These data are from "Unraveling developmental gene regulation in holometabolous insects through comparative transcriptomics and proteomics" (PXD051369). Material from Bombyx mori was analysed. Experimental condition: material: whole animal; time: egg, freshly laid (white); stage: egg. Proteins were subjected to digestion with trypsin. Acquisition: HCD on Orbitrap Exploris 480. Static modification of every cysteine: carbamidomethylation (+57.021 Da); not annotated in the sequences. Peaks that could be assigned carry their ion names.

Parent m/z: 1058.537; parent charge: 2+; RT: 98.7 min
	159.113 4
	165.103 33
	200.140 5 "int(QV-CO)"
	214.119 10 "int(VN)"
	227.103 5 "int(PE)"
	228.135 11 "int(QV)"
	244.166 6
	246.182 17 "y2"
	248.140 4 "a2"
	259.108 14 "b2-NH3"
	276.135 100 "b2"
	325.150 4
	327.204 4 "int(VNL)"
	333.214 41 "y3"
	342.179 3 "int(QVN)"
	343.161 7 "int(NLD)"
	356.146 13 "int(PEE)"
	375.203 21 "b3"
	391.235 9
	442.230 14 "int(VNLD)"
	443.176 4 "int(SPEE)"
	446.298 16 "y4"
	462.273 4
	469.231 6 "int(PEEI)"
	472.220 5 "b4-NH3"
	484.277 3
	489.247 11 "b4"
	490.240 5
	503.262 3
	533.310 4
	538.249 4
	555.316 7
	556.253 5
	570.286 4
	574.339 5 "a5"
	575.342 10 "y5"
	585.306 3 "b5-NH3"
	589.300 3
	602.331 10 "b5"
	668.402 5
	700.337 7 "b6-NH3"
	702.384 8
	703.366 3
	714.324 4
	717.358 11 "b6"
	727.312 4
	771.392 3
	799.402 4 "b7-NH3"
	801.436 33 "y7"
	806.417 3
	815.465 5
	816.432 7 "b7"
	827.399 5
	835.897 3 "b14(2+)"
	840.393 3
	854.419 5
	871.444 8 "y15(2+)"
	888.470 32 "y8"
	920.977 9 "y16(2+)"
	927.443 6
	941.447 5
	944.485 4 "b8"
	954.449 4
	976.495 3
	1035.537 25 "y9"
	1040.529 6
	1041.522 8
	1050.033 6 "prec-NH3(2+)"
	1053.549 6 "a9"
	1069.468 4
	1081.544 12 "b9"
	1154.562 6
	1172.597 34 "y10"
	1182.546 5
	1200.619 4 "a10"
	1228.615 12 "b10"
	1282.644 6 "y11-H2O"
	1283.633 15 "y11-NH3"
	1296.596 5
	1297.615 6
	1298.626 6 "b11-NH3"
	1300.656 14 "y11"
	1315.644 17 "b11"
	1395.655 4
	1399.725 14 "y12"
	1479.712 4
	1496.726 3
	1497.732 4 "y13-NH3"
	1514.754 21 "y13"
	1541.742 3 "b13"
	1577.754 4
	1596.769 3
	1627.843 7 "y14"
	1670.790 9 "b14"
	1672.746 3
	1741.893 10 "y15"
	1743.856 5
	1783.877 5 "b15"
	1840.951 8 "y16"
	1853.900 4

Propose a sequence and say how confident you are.
FQVNLDVQHFSPEEISVK
Match probability: 0.99
Not ruled out: none close

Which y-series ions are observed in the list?
y2, y3, y4, y5, y7, y8, y9, y10, y11, y12, y13, y14, y15 and y16.

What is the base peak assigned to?
Peak at m/z 276.135, assigned b2: the first 2 residues (FQ), charge 1+.

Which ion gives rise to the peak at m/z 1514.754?
The ion y13 accounts for m/z 1514.754: the last 13 residues (DVQHFSPEEISVK), charge 1+.

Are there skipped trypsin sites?
Zero missed sites.